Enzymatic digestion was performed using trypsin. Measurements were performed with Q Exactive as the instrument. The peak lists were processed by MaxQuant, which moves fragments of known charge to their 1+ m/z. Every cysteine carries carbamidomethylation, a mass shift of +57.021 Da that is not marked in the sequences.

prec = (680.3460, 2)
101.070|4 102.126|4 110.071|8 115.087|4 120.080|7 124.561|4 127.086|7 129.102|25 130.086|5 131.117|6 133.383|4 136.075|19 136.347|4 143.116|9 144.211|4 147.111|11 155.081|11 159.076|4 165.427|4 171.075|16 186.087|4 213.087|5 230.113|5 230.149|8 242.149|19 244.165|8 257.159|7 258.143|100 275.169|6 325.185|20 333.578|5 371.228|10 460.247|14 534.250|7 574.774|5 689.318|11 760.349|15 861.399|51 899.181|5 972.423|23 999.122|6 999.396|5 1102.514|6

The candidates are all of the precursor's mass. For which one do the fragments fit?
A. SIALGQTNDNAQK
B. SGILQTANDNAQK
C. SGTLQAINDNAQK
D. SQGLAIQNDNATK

B, namely SGILQTANDNAQK. Per candidate, the matched b and y ions number 4 for A, 8 for B, 4 for C and 1 for D.

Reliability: 99%
Peak identities:
ion	m/z
y_1	147.111
y_2	275.169
y_4	460.247
y_6	689.318
y_7	760.349
y_8	861.399
b_3	258.143
b_4	371.228
y_1-H2O	129.102
y_1-NH3	130.086
y_2-H2O	257.159
y_9-NH3	972.423
a_3	230.149
int AN	186.087
int QT	230.113
int LQ	242.149
immonium Q	101.070